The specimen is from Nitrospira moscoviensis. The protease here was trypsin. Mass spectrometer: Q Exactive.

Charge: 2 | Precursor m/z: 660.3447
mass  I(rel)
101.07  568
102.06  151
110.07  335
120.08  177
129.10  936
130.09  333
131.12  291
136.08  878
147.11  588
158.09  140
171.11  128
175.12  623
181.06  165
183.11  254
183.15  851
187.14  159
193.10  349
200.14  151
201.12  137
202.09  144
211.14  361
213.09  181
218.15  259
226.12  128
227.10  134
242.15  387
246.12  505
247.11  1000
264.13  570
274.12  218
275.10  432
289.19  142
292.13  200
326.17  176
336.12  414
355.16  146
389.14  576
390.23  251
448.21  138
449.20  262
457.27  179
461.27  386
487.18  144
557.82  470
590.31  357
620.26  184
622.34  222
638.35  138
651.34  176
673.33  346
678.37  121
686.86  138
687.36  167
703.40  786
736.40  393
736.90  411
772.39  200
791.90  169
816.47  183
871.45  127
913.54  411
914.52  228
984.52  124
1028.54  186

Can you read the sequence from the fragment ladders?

Neutral precursor mass: 1318.675 Da, from m/z 660.3447 at charge 2+.

y series read C-terminus first; origin at water plus a proton (19.018):
y1 147.11: +128.09 = K
y2 218.15: +71.04 = A
y3 289.19: +71.04 = A
y4 390.23: +101.04 = T
y5 461.27: +71.04 = A
y6 590.31: +129.04 = E
y7 703.40: +113.09 = L/I
y8 816.47: +113.07 = L/I
y9 913.54: +97.07 = P
From the final y ion to the whole peptide (MH+): 406.14 = an open gap

These steps get as far as (406.14 Da)PLLEATAAK, leaving the gaps open. L is written for L/I.

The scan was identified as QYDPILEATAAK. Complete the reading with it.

- QYD: calculated 406.149, observed 406.14
Its calculated mass is 1318.677 Da, and the precursor gives 1318.675.

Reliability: 0.99
Explained peaks: y1-H2O = 129.10, Imm-Y = 136.08, y7 = 703.40, y1 = 147.11, b3-H2O = 389.14, a2 = 264.13, a1 = 101.07, b2-NH3 = 275.10, y9 = 913.54, y5 = 461.27, y6 = 590.31, y1-NH3 = 130.09, y2 = 218.15, y4 = 390.23, b2-H2O = 274.12, b2 = 292.13, y8 = 816.47, y9 2+ = 457.27, internal-DPI = 326.17, p-H2O 2+ = 651.34, y2-H2O = 200.14, Imm-E = 102.06, b4-NH3 = 487.18, y3 = 289.19, y2-NH3 = 201.12